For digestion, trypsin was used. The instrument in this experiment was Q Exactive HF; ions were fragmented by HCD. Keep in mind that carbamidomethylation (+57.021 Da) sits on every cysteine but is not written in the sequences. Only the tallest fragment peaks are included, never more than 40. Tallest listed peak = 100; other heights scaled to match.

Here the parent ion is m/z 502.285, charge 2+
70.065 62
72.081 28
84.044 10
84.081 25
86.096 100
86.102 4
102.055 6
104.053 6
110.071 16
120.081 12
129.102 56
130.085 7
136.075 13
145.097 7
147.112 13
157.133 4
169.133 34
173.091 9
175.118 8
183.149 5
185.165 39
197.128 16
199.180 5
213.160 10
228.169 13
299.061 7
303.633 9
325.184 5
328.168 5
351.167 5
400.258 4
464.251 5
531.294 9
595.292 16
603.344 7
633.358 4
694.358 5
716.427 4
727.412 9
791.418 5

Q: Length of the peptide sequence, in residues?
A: Its length is 9 residues.

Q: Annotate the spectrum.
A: 147.11 y_1 +K, 351.17 y_3 +M(+15.99)G, 464.25 y_4 +L, 595.29 y_5 +M, 694.36 y_6 +V, 791.42 y_7 +P, 213.16 b_2 +VI, 129.10 y_1-H2O, 130.09 y_1-NH3, 531.29 y_5-CH4SO, 727.41 y_7-CH4SO, 185.17 a_2, 169.13 PV-CO internal, 197.13 PV internal, 328.17 PVM internal, 70.07 immonium P, 72.08 immonium V, 84.08 immonium K-NH3, 86.10 immonium L/I, 104.05 immonium M

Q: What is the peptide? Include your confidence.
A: VIPVMLM(+15.99)GK
Match confidence: 99%
Also possible: -

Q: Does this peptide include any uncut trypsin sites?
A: No.

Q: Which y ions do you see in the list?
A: y1, y3, y4, y5, y6 and y7.

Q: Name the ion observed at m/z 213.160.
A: The peak at m/z 213.160 is assigned to b_2, which represents the first 2 residues (VI), charge 1+.